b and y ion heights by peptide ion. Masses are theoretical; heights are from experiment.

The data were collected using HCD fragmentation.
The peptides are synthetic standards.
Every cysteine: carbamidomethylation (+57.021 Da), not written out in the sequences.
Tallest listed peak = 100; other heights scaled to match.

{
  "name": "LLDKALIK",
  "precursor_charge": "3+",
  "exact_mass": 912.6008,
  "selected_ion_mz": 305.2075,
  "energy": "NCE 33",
  "mass": [147.113, 227.175, 260.197, 286.710, 344.224, 373.281, 400.766, 444.318, 470.297, 541.334, 572.413, 687.440],
  "relInt": [100, 8, 48, 5, 6, 21, 2, 48, 5, 29, 22, 33],
  "ion": ["y(1)", "b(2)", "y(2)", "y(5)++", "y(6)++", "y(3)", "y(7)++", "y(4)", "b(4)", "b(5)", "y(5)", "y(6)"]
}

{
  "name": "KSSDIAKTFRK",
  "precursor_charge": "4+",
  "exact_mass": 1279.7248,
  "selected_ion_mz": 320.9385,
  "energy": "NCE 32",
  "mass": [147.113, 216.134, 250.826, 276.169, 303.166, 303.214, 340.216, 375.735, 418.193, 432.277, 450.282, 489.790, 551.330, 679.425, 750.462],
  "relInt": [13, 5, 1, 4, 5, 8, 8, 10, 22, 4, 20, 4, 100, 18, 19],
  "ion": ["y(1)", "b(2)", "y(6)+++", "y(4)++", "b(3)", "y(2)", "y(5)++", "y(6)++", "b(4)", "y(7)++", "y(3)", "y(8)++", "y(4)", "y(5)", "y(6)"]
}

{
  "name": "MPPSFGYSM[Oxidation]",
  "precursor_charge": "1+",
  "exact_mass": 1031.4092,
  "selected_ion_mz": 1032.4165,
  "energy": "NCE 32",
  "mass": [166.053, 229.101, 253.085, 326.153, 413.185, 416.149, 473.170, 560.254, 617.275, 620.238, 780.339, 804.323, 867.371, 901.376],
  "relInt": [16, 30, 39, 32, 15, 10, 8, 22, 19, 19, 34, 41, 10, 100],
  "ion": ["y(1)", "b(2)", "y(2)", "b(3)", "b(4)", "y(3)", "y(4)", "b(5)", "b(6)", "y(5)", "b(7)", "y(7)", "b(8)", "y(8)"]
}

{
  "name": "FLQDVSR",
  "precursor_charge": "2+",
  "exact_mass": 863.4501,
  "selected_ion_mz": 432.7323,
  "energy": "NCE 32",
  "mass": [175.119, 261.160, 262.151, 302.656, 359.198, 361.219, 476.246, 604.305, 717.389],
  "relInt": [20, 9, 12, 1, 1, 36, 36, 100, 20],
  "ion": ["y(1)", "b(2)", "y(2)", "y(5)++", "y(6)++", "y(3)", "y(4)", "y(5)", "y(6)"]
}

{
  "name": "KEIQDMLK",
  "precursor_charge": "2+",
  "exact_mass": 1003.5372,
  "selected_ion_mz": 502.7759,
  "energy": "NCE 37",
  "mass": [147.113, 250.147, 258.145, 260.197, 307.661, 371.229, 391.237, 499.287, 506.264, 614.314, 634.323, 745.355, 747.407, 858.439, 876.450],
  "relInt": [100, 2, 18, 48, 2, 16, 48, 9, 43, 55, 34, 18, 68, 18, 57],
  "ion": ["y(1)", "b(4)++", "b(2)", "y(2)", "b(5)++", "b(3)", "y(3)", "b(4)", "y(4)", "b(5)", "y(5)", "b(6)", "y(6)", "b(7)", "y(7)"]
}

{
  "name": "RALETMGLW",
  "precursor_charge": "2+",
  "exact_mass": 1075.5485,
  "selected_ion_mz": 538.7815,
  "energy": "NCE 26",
  "mass": [205.097, 318.181, 375.203, 380.195, 470.272, 571.320, 702.360, 759.382, 872.466],
  "relInt": [56, 6, 2, 6, 3, 4, 10, 36, 100],
  "ion": ["y(1)", "y(2)", "y(3)", "b(7)++", "b(4)", "b(5)", "b(6)", "b(7)", "b(8)"]
}